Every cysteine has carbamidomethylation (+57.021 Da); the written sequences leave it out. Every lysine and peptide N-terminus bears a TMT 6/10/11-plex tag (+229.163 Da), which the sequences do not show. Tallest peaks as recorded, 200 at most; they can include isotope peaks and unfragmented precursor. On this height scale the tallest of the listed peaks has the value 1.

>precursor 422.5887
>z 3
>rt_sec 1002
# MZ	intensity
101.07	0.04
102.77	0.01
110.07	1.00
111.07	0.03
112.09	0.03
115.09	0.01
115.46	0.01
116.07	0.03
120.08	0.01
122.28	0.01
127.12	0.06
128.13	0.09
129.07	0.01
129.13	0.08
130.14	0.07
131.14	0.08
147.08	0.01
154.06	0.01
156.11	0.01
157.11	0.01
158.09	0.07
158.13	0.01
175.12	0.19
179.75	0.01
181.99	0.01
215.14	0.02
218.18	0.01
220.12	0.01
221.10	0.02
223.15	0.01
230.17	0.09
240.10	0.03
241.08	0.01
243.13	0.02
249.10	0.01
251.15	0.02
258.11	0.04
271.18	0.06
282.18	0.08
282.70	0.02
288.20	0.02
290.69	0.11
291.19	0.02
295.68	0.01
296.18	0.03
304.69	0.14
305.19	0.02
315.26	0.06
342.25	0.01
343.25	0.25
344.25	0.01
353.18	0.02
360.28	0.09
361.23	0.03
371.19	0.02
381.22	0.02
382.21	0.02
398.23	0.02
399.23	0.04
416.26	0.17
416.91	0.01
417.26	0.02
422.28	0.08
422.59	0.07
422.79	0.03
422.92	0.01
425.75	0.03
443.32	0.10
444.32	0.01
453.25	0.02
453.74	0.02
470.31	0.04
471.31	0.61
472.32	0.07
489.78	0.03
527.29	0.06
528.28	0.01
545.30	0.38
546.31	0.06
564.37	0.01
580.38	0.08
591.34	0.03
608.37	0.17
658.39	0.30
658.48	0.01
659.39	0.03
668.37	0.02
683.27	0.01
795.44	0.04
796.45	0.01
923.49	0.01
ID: LQHLEQLR (99%)
Modifications: only the fixed ones | Molecular formula: C53[13C]4H97N16[15N]O15 | Calculated mass: 1264.7455 Da | Matched intensity: 86% | Backbone bonds with an ion: 7 of 7 | Protein: [histone H3]-trimethyl-L-lysine(27) demethylase (KDM6A, A0A8V0Y9D2) | Observed mass: 1264.744 Da | Order taken from the database: none
Interpreted peaks: 175.12 -> y1 +R, 288.20 -> y2 +L, 416.26 -> y3 +Q, 545.30 -> y4 +E, 658.39 -> y5 +L, 795.44 -> y6 +H, 398.23 -> y6^2, 343.25 -> b1 +L, 471.31 -> b2 +Q, 608.37 -> b3 +H, 304.69 -> b3^2, 361.23 -> b4^2 +L, 425.75 -> b5^2 +E, 489.78 -> b6^2 +Q, 157.11 -> y1-H2O, 158.09 -> y1-NH3, 271.18 -> y2-NH3, 399.23 -> y3-NH3, 527.29 -> y4-H2O, 528.28 -> y4-NH3, 453.25 -> y7-H2O^2, 453.74 -> y7-NH3^2, 295.68 -> b3-H2O^2, 296.18 -> b3-NH3^2, 315.26 -> a1, 443.32 -> a2, 580.38 -> a3, 416.91 -> precursor-NH3^3, 422.59 -> precursor^3, 215.14 -> int(LE-CO), 223.15 -> int(HL-CO), 240.10 -> int(EQ-H2O), 243.13 -> int(LE), 251.15 -> int(HL), 258.11 -> int(EQ), 353.18 -> int(LEQ-H2O), 371.19 -> int(LEQ), 101.07 -> imm Q, 110.07 -> imm H, 112.09 -> imm R-NH3, 230.17 -> cleaved tag, 127.12 -> reporter, 128.13 -> reporter, 129.13 -> reporter, 130.14 -> reporter, 131.14 -> reporter, 111.07 -> imm H 13C, 305.19 -> b3^2 13C, 344.25 -> b1 13C, 422.92 -> precursor^3 13C, 444.32 -> a2 13C, 472.32 -> b2 13C, 546.31 -> y4 13C, 659.39 -> y5 13C, 796.45 -> y6 13C

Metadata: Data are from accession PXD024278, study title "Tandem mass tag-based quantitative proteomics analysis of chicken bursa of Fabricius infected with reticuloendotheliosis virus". The specimen is from Gallus gallus. Digestion enzyme: trypsin. Spectra from Q Exactive Plus, fragmentation method HCD.